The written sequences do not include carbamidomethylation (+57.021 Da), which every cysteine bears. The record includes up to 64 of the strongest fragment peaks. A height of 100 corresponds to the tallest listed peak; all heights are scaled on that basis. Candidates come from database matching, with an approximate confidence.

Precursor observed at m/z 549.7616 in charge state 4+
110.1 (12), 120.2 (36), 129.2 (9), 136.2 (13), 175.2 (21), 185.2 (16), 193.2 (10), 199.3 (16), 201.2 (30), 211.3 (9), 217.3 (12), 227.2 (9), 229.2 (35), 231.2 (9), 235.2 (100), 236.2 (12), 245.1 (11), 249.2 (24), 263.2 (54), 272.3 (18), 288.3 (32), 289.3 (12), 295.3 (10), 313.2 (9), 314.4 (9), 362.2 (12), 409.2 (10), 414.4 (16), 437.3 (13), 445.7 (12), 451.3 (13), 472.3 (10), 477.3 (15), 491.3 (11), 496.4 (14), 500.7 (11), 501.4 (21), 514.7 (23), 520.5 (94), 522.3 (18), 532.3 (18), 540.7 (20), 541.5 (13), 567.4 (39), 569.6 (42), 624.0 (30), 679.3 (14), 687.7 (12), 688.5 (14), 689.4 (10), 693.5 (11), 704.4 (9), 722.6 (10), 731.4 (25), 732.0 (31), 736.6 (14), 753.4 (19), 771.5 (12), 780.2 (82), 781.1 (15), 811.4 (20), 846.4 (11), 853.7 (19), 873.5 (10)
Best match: DFVEFPSQINEHWASHPR
Confidence: very strong, 99%
Could also be: n/a
Molecular formula: C100H138N28O29 | Monoisotopic mass: 2195.0185 Da | Share of listed intensity explained: 52% | Bonds covered: 13 of 17 | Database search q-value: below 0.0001 | Residues whose order the peaks leave open: D1-F2, S7-Q8, N10-H12
Ion assignments: Imm-H = 110.1, Imm-F = 120.2, y1 = 175.2, a2 = 235.2, b2-H2O = 245.1, b2 = 263.2, y2 = 272.3, b3 = 362.2, y3 = 409.2, b4 = 491.3, y4 = 496.4, y13^3 = 520.5, b9^2 = 532.3, y5 = 567.4, y14^3 = 569.6, y10^2 = 624.0, b12^2 or y12-H2O^2 = 722.6, y12^2 = 731.4, y6 = 753.4, y13^2 = 780.2, y14^2 = 853.7, y7-NH3 = 873.5

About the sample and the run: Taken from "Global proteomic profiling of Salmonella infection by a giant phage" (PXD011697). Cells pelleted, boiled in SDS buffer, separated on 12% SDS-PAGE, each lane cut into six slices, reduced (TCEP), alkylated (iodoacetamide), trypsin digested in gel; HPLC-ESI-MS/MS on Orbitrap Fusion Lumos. Recorded for this sample: organism: Salmonella enterica serovar Typhimurium; material: cells; medium: M9CA medium with glucose. Protease for the digest: trypsin. MS/MS acquired on Orbitrap Fusion Lumos. Expect fragment mass errors of up to 0.5 m/z.